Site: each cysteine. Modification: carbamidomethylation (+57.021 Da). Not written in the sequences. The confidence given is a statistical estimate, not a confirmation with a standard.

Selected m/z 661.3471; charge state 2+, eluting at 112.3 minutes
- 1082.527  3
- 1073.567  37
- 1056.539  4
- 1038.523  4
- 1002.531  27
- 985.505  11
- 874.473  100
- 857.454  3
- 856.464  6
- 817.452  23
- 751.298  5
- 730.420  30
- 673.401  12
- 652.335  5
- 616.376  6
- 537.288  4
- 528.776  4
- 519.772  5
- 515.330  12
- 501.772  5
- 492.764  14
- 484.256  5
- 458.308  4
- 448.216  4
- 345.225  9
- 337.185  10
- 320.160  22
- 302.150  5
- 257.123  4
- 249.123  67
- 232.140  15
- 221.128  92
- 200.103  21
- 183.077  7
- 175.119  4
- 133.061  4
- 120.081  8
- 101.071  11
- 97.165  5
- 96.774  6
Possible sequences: none found
Precursor neutral mass: 1320.680 Da

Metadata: The digest was prepared with trypsin. Mass spectrometer Q Exactive, fragmentation HCD.